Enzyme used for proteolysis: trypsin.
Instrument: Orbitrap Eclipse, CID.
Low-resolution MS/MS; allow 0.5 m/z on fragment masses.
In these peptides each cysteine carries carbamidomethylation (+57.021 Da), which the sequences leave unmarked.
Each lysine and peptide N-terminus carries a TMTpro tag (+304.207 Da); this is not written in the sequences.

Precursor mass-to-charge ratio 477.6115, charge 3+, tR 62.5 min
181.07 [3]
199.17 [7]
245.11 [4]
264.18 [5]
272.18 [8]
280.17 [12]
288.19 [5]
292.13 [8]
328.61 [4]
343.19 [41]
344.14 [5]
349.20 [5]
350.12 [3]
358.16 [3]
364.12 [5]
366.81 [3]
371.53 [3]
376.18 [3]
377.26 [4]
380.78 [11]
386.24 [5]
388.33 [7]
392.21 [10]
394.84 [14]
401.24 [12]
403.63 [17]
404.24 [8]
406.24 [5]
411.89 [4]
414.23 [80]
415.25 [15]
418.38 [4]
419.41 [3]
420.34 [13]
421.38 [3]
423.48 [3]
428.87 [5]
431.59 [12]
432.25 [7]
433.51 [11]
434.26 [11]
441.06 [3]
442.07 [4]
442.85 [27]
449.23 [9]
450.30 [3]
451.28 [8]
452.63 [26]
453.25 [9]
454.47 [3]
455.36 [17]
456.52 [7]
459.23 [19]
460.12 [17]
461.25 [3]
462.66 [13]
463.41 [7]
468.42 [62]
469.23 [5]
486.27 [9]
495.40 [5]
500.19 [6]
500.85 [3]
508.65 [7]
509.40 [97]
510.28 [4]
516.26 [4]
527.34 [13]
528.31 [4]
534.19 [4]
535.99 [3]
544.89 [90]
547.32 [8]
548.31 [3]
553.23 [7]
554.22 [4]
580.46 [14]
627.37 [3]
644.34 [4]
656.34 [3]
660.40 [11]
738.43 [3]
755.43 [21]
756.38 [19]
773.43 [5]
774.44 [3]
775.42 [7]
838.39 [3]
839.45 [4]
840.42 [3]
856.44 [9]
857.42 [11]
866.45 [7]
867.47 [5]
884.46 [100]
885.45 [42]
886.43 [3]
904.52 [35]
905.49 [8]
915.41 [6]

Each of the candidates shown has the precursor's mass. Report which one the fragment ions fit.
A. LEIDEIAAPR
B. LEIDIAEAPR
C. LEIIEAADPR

A, which is LEIDEIAAPR. Matched b and y ions by option: 15 for A, 11 for B and 8 for C.

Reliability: almost certain, 99%
Fragment matches: 264.18 [y5^2], 272.18 [y2], 343.19 [y3], 414.23 [y4], 415.25 [y4 M+1], 418.38 [b1], 442.85 [y8^2], 452.63 [b5^2], 509.40 [b6^2], 527.34 [y5], 528.31 [y5 M+1], 544.89 [b7^2], 547.32 [b2], 548.31 [b2 M+1], 580.46 [b8^2], 656.34 [y6], 660.40 [b3], 775.42 [b4], 884.46 [y8], 885.45 [y8 M+1], 904.52 [b5], 905.49 [b5 M+1]